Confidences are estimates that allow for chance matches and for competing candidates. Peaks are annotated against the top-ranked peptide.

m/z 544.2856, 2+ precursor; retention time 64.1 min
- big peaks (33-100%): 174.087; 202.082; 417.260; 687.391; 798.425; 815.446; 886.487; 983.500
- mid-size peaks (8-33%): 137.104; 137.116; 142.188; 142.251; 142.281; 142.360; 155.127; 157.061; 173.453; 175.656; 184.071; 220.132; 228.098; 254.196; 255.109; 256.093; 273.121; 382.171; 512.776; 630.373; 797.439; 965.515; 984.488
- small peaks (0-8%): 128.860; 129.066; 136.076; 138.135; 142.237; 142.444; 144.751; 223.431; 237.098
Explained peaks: 155.127 -> y1; 254.196 -> y2; 417.260 -> y3; 630.373 -> y5; 687.391 -> y6; 815.446 -> y7; 886.487 -> y8; 202.082 -> b2; 273.121 -> b3; 137.116 -> y1-H2O; 798.425 -> y7-NH3; 184.071 -> b2-H2O; 255.109 -> b3-H2O; 256.093 -> b3-NH3; 174.087 -> a2; 136.076 -> imm(Y)
Candidate: NSAQGNVYVK[Label:13C(6)15N(2)]
Conf.: 99%
Also possible: n/a
Molecular formula: C40[13C]6H74N12[15N]2O16
Precursor mass error: +1.6 ppm
Bond coverage: 7 of 9
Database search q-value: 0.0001
Protein: RNA-binding protein 39 (RBM39, Q14498)
Species: Homo sapiens
Neutral mass: 1086.557 Da

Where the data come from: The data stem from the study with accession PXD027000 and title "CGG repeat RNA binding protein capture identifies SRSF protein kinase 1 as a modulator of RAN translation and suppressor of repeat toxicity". Sample: Homo sapiens. Peptides were generated by digestion with trypsin. Which instrument and fragmentation? Orbitrap Fusion and HCD.